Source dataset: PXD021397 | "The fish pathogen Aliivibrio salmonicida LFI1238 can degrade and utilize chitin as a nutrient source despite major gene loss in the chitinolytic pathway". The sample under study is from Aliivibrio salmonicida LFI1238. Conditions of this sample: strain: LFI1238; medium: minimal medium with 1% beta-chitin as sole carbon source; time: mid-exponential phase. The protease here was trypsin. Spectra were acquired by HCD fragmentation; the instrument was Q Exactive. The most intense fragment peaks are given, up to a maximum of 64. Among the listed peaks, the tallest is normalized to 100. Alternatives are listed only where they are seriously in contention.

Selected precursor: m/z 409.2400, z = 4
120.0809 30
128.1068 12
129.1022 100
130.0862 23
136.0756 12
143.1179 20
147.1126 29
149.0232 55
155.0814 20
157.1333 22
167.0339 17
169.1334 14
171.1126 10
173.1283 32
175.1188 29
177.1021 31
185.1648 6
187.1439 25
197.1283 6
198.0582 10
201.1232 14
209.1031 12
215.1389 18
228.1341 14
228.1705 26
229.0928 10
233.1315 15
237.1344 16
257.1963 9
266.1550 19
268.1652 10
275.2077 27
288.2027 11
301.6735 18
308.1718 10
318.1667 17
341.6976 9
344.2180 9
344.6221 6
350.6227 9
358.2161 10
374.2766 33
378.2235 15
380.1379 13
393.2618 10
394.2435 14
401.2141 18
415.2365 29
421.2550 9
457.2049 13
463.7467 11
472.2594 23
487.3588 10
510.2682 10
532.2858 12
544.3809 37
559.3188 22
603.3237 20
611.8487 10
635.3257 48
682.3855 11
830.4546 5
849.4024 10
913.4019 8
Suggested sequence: QAIVHAINNEGIVKK
Est. probability: 0.99
Mods: none
Chemical formula: C72H124N22O21
Share of listed intensity explained: 37%
Organism: Aliivibrio salmonicida
Precursor neutral mass: 1632.931 Da
Order not shown by the fragments: Q1-V4, H5-E10
Fragment annotation:
  129.10 y1-H2O
  544.38 y5
  374.28 y3
  415.24 b8-H2O++
  147.11 y1
  275.21 y2
  472.26 b9-H2O++
  130.09 y1-NH3
  603.32 b6-NH3
  266.16 b5-H2O++
  301.67 b6-H2O++
  532.29 b5-NH3
  308.17 internal VHA
  611.85 y11++
  358.22 b7-H2O++
  487.36 y4
  257.20 y2-H2O
  421.26 internal AIVH
  830.45 b8-NH3